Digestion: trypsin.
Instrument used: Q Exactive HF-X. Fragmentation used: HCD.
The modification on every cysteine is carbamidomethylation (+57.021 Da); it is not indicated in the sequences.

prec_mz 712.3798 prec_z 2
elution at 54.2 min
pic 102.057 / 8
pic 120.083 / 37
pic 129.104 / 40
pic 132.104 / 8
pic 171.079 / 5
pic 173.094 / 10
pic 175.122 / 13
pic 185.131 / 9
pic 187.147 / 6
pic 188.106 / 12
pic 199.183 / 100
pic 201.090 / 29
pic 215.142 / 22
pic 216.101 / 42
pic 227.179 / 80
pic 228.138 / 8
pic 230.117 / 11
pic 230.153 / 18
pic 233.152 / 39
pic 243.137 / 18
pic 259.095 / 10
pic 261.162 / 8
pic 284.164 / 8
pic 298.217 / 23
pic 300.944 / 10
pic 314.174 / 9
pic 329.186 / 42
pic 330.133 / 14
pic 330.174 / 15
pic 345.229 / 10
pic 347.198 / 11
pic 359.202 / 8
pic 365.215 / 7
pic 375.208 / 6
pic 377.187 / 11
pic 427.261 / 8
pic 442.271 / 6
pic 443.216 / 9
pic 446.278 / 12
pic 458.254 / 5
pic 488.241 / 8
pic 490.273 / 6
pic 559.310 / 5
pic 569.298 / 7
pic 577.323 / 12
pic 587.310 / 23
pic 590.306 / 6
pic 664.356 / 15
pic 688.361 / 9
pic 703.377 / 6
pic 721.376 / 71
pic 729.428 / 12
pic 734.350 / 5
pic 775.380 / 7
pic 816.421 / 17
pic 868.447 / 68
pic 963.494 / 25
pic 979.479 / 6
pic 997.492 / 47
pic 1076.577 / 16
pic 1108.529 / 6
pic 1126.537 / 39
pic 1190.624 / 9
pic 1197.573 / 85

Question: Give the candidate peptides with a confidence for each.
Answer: LLAEEFGSMTGIR [firm, 99%]

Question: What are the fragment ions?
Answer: {"102.06": "immonium E", "120.08": "immonium F", "173.09": "internal AE-CO", "175.12": "y1", "185.13": "internal LA", "199.18": "a2", "201.09": "internal AE", "227.18": "b2", "259.10": "internal EE", "298.22": "b3", "314.17": "internal LAE", "330.13": "internal AEE", "345.23": "y3", "427.26": "b4", "446.28": "y4", "559.31": "y5-H2O", "577.32": "y5", "664.36": "y6", "703.38": "b6", "721.38": "y7", "868.45": "y8", "979.48": "y9-H2O", "997.49": "y9", "1108.53": "y10-H2O", "1126.54": "y10", "1197.57": "y11"}
Probable co-eluting peptide: TKEEVTQFINTL (2+), giving y1 132.10, b2 230.15, y2 233.15, y3 347.20, b4 488.24, b5 587.31, b6 688.36, b7 816.42, b8 963.49, b9 1076.58, b10 1190.62